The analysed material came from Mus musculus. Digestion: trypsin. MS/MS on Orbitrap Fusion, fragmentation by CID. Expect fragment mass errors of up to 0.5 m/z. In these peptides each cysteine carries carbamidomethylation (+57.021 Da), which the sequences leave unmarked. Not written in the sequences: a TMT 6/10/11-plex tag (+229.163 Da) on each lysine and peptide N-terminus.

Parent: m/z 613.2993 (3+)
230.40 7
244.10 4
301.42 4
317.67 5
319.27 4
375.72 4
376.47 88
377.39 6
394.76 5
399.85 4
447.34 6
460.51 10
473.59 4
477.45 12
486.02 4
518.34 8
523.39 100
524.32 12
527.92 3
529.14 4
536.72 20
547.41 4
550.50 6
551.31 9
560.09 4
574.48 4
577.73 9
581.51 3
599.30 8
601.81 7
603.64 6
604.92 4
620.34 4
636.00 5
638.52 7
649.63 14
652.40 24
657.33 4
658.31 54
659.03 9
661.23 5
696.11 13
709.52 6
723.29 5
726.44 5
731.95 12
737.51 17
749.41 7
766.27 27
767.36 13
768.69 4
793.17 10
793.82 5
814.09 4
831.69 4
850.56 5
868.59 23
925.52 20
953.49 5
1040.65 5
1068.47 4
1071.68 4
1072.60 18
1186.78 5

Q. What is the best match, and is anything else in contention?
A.
1) DM(ox)SGTMGFNEFK, secure, 98%

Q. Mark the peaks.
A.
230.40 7 none
244.10 4 none
301.42 4 none
317.67 5 none
319.27 4 none
375.72 4 none
376.47 88 y1
377.39 6 y1 M+1
394.76 5 none
399.85 4 none
447.34 6 none
460.51 10 none
473.59 4 none
477.45 12 none
486.02 4 y6++
518.34 8 none
523.39 100 y2
524.32 12 y2 M+1
527.92 3 none
529.14 4 none
536.72 20 b8++
547.41 4 none
550.50 6 none
551.31 9 y7++ or a3
560.09 4 none
574.48 4 none
577.73 9 none
581.51 3 none
599.30 8 none
601.81 7 none
603.64 6 none
604.92 4 none
620.34 4 none
636.00 5 none
638.52 7 none
649.63 14 b10-H2O++
652.40 24 y3
657.33 4 none
658.31 54 b10++
659.03 9 none
661.23 5 none
696.11 13 none
709.52 6 none
723.29 5 none
726.44 5 none
731.95 12 b11++
737.51 17 b5
749.41 7 none
766.27 27 y4
767.36 13 y4 M+1
768.69 4 none
793.17 10 none
793.82 5 none
814.09 4 none
831.69 4 none
850.56 5 none
868.59 23 b6
925.52 20 b7
953.49 5 none
1040.65 5 none
1068.47 4 none
1071.68 4 none
1072.60 18 b8
1186.78 5 b9

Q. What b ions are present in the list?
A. b5, b6, b7, b8, b9, b10 and b11.

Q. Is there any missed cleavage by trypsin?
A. Zero missed sites.